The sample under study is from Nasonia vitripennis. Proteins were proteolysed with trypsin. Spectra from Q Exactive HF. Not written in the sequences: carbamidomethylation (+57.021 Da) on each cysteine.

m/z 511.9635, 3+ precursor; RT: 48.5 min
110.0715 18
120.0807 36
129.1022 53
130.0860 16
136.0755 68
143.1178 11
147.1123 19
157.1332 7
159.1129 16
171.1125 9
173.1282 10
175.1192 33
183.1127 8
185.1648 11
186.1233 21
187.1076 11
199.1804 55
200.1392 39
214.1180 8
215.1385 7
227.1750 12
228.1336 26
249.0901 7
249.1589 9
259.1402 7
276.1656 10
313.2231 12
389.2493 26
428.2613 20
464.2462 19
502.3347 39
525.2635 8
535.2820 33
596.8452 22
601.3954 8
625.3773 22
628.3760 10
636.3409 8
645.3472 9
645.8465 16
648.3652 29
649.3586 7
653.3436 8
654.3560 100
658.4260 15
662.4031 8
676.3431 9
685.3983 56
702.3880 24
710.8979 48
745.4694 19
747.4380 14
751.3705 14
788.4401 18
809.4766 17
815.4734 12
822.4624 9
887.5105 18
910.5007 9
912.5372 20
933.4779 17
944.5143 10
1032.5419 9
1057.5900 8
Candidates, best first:
- LIDRYQSGVLLTR: 0.99
Error: +0.8 ppm
Observed mass: 1532.869 Da
Order not fixed by the main ion series: R4-S7
Explained peaks:
y11^2+	654.3560
immonium Y	136.0755
a2	199.1804
y12^2+	710.8979
y4	502.3347
y1	175.1192
y3	389.2493
y12-NH3^2+	702.3880
y10^2+	596.8452
y3-H2O^2+	186.1233
y8-H2O^2+	428.2613
b8	933.4779
y11-NH3^2+	645.8465
y6	658.4260
b2	227.1750
y2	276.1656
y11-H2O^2+	645.3472
b9	1032.5419
y5	601.3954
y2-NH3	259.1402
int(LT)	215.1385
Looks chimeric with: RINQIYVIATSTR, 3+, precursor 512.30. Ions: y4 464.2462, y5 535.2820, b5 625.3773, y6 648.3652, y7 747.4380, b6 788.4401, b7 887.5105, y8 910.5007